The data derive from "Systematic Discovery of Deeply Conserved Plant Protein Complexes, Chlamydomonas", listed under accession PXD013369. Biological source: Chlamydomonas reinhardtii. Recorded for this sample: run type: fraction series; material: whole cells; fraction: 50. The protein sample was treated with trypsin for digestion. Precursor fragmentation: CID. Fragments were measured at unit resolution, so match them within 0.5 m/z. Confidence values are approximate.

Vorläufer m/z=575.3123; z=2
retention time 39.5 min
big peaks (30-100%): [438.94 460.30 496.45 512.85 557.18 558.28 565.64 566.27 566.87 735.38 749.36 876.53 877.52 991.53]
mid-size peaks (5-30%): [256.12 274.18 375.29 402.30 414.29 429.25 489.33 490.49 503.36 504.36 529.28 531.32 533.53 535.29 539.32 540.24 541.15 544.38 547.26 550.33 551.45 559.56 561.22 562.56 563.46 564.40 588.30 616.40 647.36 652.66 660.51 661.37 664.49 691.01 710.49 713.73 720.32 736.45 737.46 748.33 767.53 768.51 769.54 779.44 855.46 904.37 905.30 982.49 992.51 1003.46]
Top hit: GTDPYLTAALK [almost certain]
Molecular formula: C52H84N12O17
Mass error: +2.0 ppm
Intensity explained: 37%
Source protein: SET domain-containing protein (CHLRE_16g679781v5, A0A2K3CVY7)
Taxon: Chlamydomonas reinhardtii
Order not shown by the fragments: G1-T2, A8-L10
What each peak is: 256.12 (b3-H2O) | 274.18 (b3) | 402.30 (y4) | 438.94 (y8^2+) | 496.45 (y9^2+) | 503.36 (y5) | 504.36 (y5 M+1) | 566.27 (precursor-H2O^2+) | 616.40 (y6) | 647.36 (b6) | 748.33 (b7) | 779.44 (y7) | 876.53 (y8) | 877.52 (y8 M+1) | 991.53 (y9) | 992.51 (y9 M+1) | 1003.46 (b10)